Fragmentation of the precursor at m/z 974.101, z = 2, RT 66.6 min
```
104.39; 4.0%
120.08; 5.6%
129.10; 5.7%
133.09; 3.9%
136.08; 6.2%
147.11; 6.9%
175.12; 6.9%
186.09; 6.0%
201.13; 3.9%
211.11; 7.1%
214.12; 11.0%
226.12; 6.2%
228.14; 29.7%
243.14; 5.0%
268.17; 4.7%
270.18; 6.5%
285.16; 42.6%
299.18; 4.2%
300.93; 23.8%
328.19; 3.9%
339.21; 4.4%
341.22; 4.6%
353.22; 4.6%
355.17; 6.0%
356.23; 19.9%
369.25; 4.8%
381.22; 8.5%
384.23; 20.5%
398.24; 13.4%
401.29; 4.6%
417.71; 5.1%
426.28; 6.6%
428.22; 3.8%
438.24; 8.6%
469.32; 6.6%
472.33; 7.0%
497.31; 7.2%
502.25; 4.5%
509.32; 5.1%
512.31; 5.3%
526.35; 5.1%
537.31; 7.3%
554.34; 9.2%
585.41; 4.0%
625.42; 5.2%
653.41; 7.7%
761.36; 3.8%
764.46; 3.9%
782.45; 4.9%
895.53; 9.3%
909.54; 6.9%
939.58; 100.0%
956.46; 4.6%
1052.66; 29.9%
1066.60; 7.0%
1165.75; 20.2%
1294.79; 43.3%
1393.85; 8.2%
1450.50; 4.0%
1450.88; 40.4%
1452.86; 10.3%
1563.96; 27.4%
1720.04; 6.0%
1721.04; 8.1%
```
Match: VQGVLGVELLPQEIALIR
Assignment confidence: 0.99
Modified residues: none
Molecular formula: C89H155N23O25
Monoisotopic mass: 1946.1564 Da
From protein: Riboflavin biosynthesis protein RibT (KII88_07660, A0AB35G0T4)
Location: 53-70
Taxon: Leuconostoc gelidum
Order not shown by the fragments: V1-Q2, P11-E13
Explained peaks: 175.12 (y_1), 186.09 (internal QG), 211.11 (b_2-NH3), 226.12 (internal PQ), 228.14 (b_2), 243.14 (internal EL), 270.18 (internal GVL), 285.16 (b_3), 339.21 (internal LPQ), 355.17 (internal PQE), 356.23 (a_4), 369.25 (internal VLGV), 384.23 (b_4), 401.29 (y_3), 469.32 (a_5), 472.33 (y_4), 497.31 (b_5), 526.35 (a_6), 537.31 (b_6-NH3), 554.34 (b_6), 585.41 (y_5), 653.41 (b_7), 782.45 (b_8), 895.53 (b_9), 939.58 (y_8), 1052.66 (y_9), 1165.75 (y_10), 1294.79 (y_11), 1393.85 (y_12), 1450.88 (y_13), 1563.96 (y_14)

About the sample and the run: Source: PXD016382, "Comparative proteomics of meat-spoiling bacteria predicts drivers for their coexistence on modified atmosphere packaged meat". Recorded for this sample: material: bacterial cells; medium: meat simulation medium; time: exponential growth phase. Proteolysis was carried out with trypsin. Run on Q Exactive HF-X, fragmented with HCD.